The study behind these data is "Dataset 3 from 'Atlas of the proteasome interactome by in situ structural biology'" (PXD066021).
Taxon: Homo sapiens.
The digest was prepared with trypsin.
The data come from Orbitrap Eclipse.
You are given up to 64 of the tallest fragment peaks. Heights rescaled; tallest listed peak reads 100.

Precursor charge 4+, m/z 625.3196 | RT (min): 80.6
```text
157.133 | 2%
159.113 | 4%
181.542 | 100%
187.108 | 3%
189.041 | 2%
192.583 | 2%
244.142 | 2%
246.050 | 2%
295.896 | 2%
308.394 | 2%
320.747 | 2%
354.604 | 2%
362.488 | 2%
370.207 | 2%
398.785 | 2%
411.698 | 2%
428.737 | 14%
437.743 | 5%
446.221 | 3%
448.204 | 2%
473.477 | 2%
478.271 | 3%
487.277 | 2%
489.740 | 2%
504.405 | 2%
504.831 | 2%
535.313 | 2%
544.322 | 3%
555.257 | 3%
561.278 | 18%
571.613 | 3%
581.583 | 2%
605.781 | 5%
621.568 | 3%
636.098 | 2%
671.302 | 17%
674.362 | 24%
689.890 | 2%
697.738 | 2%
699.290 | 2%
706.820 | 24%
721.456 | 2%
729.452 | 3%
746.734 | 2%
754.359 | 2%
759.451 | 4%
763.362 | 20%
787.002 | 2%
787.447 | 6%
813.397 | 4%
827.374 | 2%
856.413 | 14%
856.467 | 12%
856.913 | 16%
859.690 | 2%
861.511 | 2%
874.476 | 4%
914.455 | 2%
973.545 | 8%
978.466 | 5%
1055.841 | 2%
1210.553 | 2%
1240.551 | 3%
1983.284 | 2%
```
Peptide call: RFAADIISVLAMTMSGEREC(+57.02)LK (confident)
Precursor mass error: +0.1 ppm; Intensity explained: 54%; Cleavages seen: 11 of 21; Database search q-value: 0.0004; Measured neutral mass: 2497.249 Da; Order not fixed by the main ion series: R1-D5, G16-K22
Marked peaks:
- internal-SV-CO, 159.113
- internal-SV, 187.108
- b8-H2O^2+, 428.737
- b8^2+, 437.743
- y7^2+, 446.221
- b9-H2O^2+, 478.271
- b9^2+, 487.277
- y8^2+, 489.740
- y9^2+, 555.257
- b5, 561.278
- y10^2+, 605.781
- y11^2+, 671.302
- b6, 674.362
- y12^2+, 706.820
- y13-H2O^2+, 754.359
- a7, 759.451
- y13^2+, 763.362
- b7, 787.447
- y15^2+, 856.413
- b8-H2O, 856.467
- y15^2+ 13C, 856.913
- b8, 874.476
- b9, 973.545
- y8, 978.466
- y10, 1210.553